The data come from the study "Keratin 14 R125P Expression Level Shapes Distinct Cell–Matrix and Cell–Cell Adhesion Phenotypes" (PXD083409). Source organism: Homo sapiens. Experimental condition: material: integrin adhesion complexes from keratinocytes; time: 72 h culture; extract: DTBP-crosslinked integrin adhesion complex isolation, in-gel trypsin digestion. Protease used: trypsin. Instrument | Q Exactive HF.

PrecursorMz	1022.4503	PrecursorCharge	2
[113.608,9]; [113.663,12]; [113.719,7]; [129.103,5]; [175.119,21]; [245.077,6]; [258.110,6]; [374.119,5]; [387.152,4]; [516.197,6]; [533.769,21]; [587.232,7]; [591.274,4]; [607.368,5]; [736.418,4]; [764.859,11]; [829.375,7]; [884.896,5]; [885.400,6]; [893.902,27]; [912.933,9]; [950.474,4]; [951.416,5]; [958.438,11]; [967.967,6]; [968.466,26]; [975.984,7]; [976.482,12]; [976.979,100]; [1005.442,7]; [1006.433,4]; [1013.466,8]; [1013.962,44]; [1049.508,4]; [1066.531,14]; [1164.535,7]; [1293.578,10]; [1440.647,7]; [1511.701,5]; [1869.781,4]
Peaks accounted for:
175.119  y1
607.368  y4
736.418  y5
1066.531  y8
533.769  y8(2+)
591.274  y9(2+)
764.859  y12(2+)
829.375  y13(2+)
893.902  y14(2+)
951.416  y15(2+)
258.110  b3
387.152  b4
516.197  b5
587.232  b6
1869.781  b16
1049.508  y8-NH3
1164.535  y9-NH3
1293.578  y10-NH3
1440.647  y11-NH3
1511.701  y12-NH3
884.896  y14-H2O(2+)
245.077  internal DE
374.119  internal DEE
885.400  y14-H2O(2+)+i
Best candidate: AADEEAFEDNSEEYIRR
How sure: 0.99
Formula: C85H126N24O35; Theoretical neutral mass: 2042.8817 Da; Bonds covered: 10 of 16; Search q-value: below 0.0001; From protein: Exportin-2 (CSE1L, P55060); Species: Homo sapiens; Neutral mass: 2042.886 Da; Order not fixed by the main ion series: F7-E8, N10-E12, Y14-R16